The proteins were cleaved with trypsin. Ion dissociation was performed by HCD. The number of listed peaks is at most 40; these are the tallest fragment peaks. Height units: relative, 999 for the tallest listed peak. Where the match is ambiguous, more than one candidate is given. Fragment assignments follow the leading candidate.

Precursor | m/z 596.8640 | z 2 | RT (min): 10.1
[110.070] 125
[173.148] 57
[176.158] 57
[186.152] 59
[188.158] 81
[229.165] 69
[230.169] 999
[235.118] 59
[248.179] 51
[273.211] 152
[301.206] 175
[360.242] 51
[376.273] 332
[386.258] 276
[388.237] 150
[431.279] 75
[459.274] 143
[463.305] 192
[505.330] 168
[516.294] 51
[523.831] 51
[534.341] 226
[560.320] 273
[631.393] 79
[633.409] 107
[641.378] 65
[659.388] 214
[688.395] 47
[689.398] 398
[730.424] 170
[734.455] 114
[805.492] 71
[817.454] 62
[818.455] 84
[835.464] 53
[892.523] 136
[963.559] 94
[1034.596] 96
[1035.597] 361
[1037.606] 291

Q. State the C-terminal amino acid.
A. K, lysine.

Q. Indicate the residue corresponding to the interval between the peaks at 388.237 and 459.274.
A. The distance between the peaks is 71.037, which fits the residue mass of alanine (A), 71.037.

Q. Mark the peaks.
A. [(230.17, "intact tag"), (273.21, "a1"), (301.21, "b1"), (360.24, "a2"), (376.27, "y1"), (388.24, "b2"), (431.28, "a3"), (459.27, "b3"), (463.31, "y2"), (534.34, "y3"), (560.32, "b4"), (631.39, "a5"), (633.41, "y4"), (641.38, "b5-H2O"), (659.39, "b5"), (730.42, "b6"), (734.46, "y5"), (805.49, "y6"), (817.45, "b7"), (892.52, "y7")]

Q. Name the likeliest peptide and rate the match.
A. [TMT6plex]-ASATVASK[TMT6plex]
Chance of being right: 99%

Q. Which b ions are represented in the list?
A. b1, b2, b3, b4, b5, b6 and b7.